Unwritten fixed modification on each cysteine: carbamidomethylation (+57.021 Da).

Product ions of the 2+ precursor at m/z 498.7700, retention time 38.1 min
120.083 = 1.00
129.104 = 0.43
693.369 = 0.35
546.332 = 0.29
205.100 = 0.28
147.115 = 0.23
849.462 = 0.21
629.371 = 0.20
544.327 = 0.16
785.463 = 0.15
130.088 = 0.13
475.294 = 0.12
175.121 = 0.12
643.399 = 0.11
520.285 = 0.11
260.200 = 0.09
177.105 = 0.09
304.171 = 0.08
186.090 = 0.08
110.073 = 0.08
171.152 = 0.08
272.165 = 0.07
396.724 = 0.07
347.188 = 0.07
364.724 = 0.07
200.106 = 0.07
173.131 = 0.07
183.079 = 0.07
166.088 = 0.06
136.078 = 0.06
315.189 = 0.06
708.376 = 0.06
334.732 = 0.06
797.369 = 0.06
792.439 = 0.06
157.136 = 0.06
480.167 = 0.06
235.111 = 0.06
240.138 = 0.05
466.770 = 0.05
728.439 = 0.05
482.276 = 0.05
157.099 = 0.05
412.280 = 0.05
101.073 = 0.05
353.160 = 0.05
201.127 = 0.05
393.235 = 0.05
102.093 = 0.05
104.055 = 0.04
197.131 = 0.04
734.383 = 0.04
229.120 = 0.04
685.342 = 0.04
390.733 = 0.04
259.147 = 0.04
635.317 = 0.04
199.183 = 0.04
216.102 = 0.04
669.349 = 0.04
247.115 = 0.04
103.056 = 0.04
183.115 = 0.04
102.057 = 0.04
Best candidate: FGVM[+15.9949]ASQLK
Conf.: 99%
PTMs: oxidation on M4 | Molecular formula: C44H73N11O13S | Explained intensity: 65% | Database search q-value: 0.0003 | Neutral mass: 995.525 Da | Order not shown by the fragments: S6-Q7
Annotated peaks:
* 101.073 = Imm-Q
* 104.055 = Imm-M
* 120.083 = Imm-F
* 129.104 = y_1-18
* 130.088 = y_1-17
* 147.115 = y_1
* 157.099 = int GV
* 177.105 = a_2
* 205.100 = b_2
* 216.102 = int SQ
* 247.115 = int VM[+15.9949]
* 260.200 = y_2
* 304.171 = b_3
* 315.189 = y_6-64(2+)
* 347.188 = y_6(2+)
* 364.724 = y_7-64(2+)
* 396.724 = y_7(2+)
* 466.770 = p-64(2+)
* 475.294 = y_4
* 546.332 = y_5
* 629.371 = y_6-64
* 693.369 = y_6
* 728.439 = y_7-64
* 785.463 = y_8-64
* 792.439 = y_7
* 849.462 = y_8

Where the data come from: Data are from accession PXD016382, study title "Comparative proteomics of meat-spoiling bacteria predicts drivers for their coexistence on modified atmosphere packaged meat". Proteins were subjected to digestion with trypsin. For these measurements the instrument was Q Exactive HF-X and fragmentation was done by HCD.